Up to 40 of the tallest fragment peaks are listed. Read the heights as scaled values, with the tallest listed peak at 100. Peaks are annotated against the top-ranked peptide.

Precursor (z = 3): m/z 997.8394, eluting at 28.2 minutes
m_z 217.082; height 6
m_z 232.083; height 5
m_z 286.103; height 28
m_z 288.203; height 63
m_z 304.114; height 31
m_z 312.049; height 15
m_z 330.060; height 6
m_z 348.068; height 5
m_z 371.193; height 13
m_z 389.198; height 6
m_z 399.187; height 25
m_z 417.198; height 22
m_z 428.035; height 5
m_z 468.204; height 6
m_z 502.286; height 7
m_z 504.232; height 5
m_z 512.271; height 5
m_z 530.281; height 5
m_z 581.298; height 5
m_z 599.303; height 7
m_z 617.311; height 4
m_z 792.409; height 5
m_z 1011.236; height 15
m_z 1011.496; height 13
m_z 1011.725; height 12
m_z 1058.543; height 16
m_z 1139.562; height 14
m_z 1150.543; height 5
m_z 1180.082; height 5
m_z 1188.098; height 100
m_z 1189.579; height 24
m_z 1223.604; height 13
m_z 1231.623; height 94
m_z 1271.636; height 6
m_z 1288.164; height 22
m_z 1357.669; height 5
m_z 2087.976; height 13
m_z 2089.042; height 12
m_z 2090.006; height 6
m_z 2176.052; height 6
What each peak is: 288.203 = y(2) | 1271.636 = y(11) | 1139.562 = y(20)^2+ | 1188.098 = y(21)^2+ | 1231.623 = y(22)^2+ | 1288.164 = y(23)^2+ | 217.082 = b(2) | 304.114 = b(3) | 417.198 = b(4) | 530.281 = b(5) | 617.311 = b(6) | 286.103 = b(3)-H2O | 399.187 = b(4)-H2O | 512.271 = b(5)-H2O | 599.303 = b(6)-H2O | 502.286 = a(5)
Likeliest peptide: TDSLLSPYTSNIVTLDANNNIARDDIR
Confidence in the match: high
Modifications: none; Elemental formula: C126H207N37O47; From protein: TonB-dependent receptor (CCNA_03248, A0A0H3CB68); Protein positions: 292-318; Organism: Caulobacter vibrioides; Observed mass: 2990.496 Da

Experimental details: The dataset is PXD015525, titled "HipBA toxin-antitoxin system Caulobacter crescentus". The sample comes from Caulobacter vibrioides NA1000. Recorded for this sample: strain: NA1000; material: cells; genotype: wild type; time: exponential phase; medium: PYE; extract: SCX fraction, IMAC phosphopeptide enrichment. Digestion: trypsin. MS instrument: Q Exactive | fragmentation: HCD.